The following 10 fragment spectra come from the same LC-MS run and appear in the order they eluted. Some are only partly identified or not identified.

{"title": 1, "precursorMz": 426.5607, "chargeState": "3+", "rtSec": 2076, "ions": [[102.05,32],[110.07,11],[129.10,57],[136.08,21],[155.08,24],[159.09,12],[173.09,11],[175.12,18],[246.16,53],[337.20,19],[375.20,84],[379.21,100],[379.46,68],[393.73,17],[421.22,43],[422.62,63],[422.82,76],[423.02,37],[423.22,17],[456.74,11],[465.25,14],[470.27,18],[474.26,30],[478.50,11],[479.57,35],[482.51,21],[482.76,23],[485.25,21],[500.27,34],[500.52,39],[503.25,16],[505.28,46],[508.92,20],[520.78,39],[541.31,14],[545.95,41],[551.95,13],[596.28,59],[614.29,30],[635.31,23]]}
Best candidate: SRIYDTASHVK as its M+1 isotope, moderate, 75% / other, very weak, 25%
Neutral mass: 1276.660 Da (M+1 peak)
Identified fragments: 129.10 y1-H2O, 635.31 b5, 136.08 Imm-Y, 470.27 y4, 503.25 b4-NH3, 541.31 y5, 110.07 Imm-H

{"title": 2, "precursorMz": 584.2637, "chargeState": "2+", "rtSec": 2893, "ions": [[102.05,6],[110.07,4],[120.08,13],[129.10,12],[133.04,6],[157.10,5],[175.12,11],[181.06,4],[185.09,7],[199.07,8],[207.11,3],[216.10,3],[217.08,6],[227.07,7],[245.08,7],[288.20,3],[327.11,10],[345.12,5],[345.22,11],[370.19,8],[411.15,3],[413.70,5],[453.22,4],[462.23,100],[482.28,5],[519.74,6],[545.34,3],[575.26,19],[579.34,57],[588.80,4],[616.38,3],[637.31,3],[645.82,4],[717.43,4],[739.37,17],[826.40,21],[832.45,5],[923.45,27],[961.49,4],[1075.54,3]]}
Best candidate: EDPSC(cam)PHGIR, very strong, 99%
Calculated mass: 1166.5139 Da | Bonds covered: 9 of 9 | Neutral mass: 1166.513 Da | Residues the ladder does not order: none
Identified fragments: 462.23 y8++, 579.34 y5, 923.45 y8, 826.40 y7, 575.26 precursor-H2O++, 739.37 y6, 345.22 y3, 175.12 y1, 327.11 internal-PSC(cam)-H2O, 370.19 y6++, 227.07 b2-H2O, 245.08 b2, 185.09 internal-PS, 102.05 a1, 217.08 a2, 519.74 y9++, 133.04 Imm-C(cam), 345.12 internal-PSC(cam), 157.10 internal-PS-CO, 482.28 y4, 413.70 y7++, 453.22 y8-H2O++, 110.07 Imm-H, 288.20 y2, 411.15 b4-H2O

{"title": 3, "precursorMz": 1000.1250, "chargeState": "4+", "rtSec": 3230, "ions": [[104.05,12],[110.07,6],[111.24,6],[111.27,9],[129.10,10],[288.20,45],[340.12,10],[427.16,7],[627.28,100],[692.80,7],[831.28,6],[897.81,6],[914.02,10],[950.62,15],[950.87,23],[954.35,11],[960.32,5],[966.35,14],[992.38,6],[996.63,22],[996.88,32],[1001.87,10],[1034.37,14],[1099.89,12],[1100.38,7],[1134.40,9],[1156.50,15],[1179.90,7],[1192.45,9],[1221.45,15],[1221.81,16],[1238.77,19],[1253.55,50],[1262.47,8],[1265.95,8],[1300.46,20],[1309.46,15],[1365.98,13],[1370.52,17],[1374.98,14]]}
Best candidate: SDNSSSDDESSKPC(cam)C(cam)DLC(cam)M(ox)C(cam)TASMPPQC(cam)HC(cam)ADIR as its M+3 isotope, very weak, 35% / SDN(deam)SSSDDESSKPC(cam)C(cam)DLC(cam)M(ox)C(cam)TASMPPQC(cam)HC(cam)ADIR as its M+2 isotope, very weak, 20% / other, weak, 45%
The extra dalton could be deamidation or an isotope peak.
Neutral mass: 3996.471 Da (M+3 peak)
Identified fragments (best match): 627.28 y10++, 1253.55 y10, 288.20 y2, 1156.50 y9, 1221.45 b12-H2O, 104.05 Imm-M, 692.80 y11++, 110.07 Imm-H

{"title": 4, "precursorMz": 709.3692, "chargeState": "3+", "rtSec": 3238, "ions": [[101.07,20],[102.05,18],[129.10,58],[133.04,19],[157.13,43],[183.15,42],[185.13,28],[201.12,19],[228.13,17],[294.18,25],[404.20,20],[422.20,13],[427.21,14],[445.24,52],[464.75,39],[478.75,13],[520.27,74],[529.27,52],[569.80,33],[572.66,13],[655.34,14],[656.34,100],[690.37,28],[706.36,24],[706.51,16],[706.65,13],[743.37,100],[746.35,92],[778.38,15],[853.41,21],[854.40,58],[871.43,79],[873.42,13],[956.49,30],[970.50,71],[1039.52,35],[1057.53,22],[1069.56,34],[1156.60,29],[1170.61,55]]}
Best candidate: ALGKDTC(cam)PITVVQSPNPNSK, very strong, 99%
Calculated mass: 2125.0838 Da | Bonds covered: 10 of 19 | Neutral mass: 2125.086 Da | Residues the ladder does not order: A1-L2, G3-C7, P15-N16, P17-K20
Identified fragments: 656.34 y6, 743.37 y7, 746.35 b7, 871.43 y8, 520.27 b10-H2O++, 970.50 y9, 854.40 y8-NH3, 129.10 y1-H2O, 1170.61 y11, 529.27 b10++, 445.24 y4, 157.13 a2, 1039.52 b10-H2O, 1069.56 y10, 569.80 b11-H2O++, 956.49 b9, 1156.60 b11, 185.13 b2, 1057.53 b10, 853.41 y8-H2O, 101.07 Imm-Q, 133.04 Imm-C(cam), 201.12 internal-TV, 228.13 internal-VQ, 427.21 y8-H2O++, 478.75 b9++, 422.20 b8++

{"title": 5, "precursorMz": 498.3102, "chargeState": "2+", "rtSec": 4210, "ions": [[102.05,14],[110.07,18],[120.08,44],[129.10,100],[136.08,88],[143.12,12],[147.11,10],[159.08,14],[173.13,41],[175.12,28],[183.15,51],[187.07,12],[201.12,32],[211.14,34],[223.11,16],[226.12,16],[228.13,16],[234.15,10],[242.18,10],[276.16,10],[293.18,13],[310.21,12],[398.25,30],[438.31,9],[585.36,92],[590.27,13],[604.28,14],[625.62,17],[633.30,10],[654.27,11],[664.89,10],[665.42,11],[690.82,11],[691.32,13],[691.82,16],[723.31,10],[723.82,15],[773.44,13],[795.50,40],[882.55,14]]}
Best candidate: unidentified
Neutral mass: 994.606 Da

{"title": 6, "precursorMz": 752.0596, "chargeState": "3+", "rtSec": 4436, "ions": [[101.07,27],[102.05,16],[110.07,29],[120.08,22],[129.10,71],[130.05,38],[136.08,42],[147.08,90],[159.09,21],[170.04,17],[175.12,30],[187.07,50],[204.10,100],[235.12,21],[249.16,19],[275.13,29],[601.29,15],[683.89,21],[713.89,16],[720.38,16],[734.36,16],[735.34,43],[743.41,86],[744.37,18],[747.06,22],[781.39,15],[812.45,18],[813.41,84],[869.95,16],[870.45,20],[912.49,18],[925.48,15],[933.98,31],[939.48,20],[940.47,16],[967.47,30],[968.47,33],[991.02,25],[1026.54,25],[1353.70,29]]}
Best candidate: VEESRPGAIAETLKAADQIAGQ, strong, 90%
Calculated mass: 2253.1601 Da | Bonds covered: 8 of 21 | Neutral mass: 2253.157 Da | Residues the ladder does not order: V1-R5, P6-I9, A10-L13, K14-D17
Identified fragments: 204.10 y2, 147.08 y1, 187.07 y2-NH3, 130.05 y1-NH3, 933.98 b18++, 275.13 y3, 1353.70 b13, 101.07 Imm-Q, 870.45 b17++ M+1, 939.48 b9, 869.95 b17++, 102.05 Imm-E, 601.29 b5

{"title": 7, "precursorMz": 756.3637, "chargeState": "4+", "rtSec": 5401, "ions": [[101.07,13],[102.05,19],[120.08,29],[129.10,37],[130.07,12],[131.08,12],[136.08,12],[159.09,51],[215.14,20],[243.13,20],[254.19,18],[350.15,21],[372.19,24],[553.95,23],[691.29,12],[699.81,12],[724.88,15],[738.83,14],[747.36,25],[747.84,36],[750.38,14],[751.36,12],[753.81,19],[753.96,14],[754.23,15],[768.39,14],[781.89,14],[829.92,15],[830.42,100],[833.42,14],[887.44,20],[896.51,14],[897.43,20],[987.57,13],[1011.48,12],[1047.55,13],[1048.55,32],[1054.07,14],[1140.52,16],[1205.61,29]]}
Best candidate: IESEGGFIETWNPNN(deam)KPFQC(cam)AGVALSR, weak, 55% / IESEGGFIETWNPN(deam)NKPFQC(cam)AGVALSR, very weak, 35% / other, very weak, 10%
These differ only in where the modification sits.
Neutral mass: 3021.426 Da
Identified fragments (best match): 830.42 y15++, 159.09 Imm-W, 1205.61 y11, 120.08 Imm-F, 553.95 y15+++, 243.13 b2, 887.44 y16++, 215.14 a2, 102.05 Imm-E, 724.88 y13++, 768.39 y20+++, 781.89 y14++, 101.07 Imm-Q

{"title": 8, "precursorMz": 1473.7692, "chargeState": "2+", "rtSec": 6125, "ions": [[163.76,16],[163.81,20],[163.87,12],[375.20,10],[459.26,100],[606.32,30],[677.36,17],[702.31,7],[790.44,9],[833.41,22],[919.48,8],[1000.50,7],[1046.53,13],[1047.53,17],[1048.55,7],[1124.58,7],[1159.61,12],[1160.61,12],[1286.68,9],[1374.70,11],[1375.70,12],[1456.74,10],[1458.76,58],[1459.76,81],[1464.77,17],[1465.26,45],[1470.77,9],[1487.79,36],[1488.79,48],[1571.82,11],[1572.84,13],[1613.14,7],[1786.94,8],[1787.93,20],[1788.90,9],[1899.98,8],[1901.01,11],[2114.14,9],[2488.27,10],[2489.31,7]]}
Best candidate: NFLAGSKDNVISQIPSQ(deam)VQELAFPGSAK, moderate, 65% / NFLAGSKDNVISQ(deam)IPSQVQELAFPGSAK, very weak, 20% / other, very weak, 15%
These differ only in where the modification sits.
Neutral mass: 2945.524 Da
Identified fragments (best match): 459.26 y5, 1459.76 y14, 1488.79 b14 M+1, 1465.26 precursor-NH3++, 1487.79 b14, 606.32 y6, 833.41 b8, 1787.93 y17, 1464.77 precursor-H2O++, 1047.53 y10, 677.36 y7, 1572.84 y15, 1046.53 b10, 1160.61 b11 M+1, 1375.70 b13 M+1, 1159.61 b11, 1901.01 y18, 1374.70 b13, 375.20 b3, 2488.27 b23, 1470.77 b14-NH3, 1286.68 y25++, 790.44 y8, 1899.98 b18, 919.48 y9, 1048.55 y20-H2O++

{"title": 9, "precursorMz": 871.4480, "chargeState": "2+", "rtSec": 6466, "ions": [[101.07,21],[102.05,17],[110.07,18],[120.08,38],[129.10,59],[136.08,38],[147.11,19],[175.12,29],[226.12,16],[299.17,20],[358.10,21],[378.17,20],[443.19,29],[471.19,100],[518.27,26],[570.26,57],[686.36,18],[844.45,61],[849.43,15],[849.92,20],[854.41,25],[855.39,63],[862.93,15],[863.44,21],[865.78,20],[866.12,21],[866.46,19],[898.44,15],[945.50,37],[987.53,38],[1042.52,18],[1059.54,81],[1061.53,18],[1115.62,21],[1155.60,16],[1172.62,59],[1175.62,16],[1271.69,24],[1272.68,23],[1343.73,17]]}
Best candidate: C(pyrocam)DVIVINTPLTEQTR, moderate, 70% / other, very weak, 30%
Neutral mass: 1740.881 Da
Identified fragments: 471.19 b4, 1059.54 y9, 844.45 y7, 1172.62 y10, 570.26 b5, 945.50 y8, 443.19 a4, 175.12 y1, 1271.69 y11, 358.10 b3, 101.07 Imm-Q, 1042.52 y9-NH3, 102.05 Imm-E, 1155.60 y10-NH3, 862.93 precursor-NH3++, 898.44 b8

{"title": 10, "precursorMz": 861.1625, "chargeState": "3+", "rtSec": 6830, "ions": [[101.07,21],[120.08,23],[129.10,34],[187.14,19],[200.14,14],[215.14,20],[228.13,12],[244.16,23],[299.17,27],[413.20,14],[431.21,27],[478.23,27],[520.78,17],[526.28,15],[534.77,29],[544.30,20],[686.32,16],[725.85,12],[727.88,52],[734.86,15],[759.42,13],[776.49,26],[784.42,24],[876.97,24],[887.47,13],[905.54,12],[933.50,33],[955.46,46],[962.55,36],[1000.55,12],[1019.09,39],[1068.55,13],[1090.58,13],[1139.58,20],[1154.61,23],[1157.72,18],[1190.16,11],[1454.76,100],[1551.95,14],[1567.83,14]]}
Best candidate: ITDTLIDEQPLAIFAINKVLQPK as its M+1 isotope, strong, 90%
Calculated mass: 2579.4574 Da | Bonds covered: 7 of 22 | Neutral mass: 2580.466 Da (M+1 peak) | Residues the ladder does not order: I1-T2, D3-T4, D7-Q9, P10-I13, F14-Q21, P22-K23
Identified fragments: 1019.09 y18++, 962.55 y17++, 129.10 y1-H2O, 299.17 internal-AIN, 431.21 b4, 776.49 y14++, 244.16 y2, 120.08 Imm-F, 101.07 Imm-Q, 215.14 b2, 544.30 b5, 187.14 a2, 1157.72 y10, 526.28 b5-H2O, 413.20 b4-H2O, 1551.95 y14

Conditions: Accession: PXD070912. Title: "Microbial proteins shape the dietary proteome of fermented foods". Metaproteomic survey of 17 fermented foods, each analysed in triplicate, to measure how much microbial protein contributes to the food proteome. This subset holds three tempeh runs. Sample conditions: material: tempeh; extract: SDS lysate, S-Trap tryptic peptides. Proteolysis: trypsin. Spectra were acquired by HCD fragmentation; the instrument was Orbitrap Exploris 480.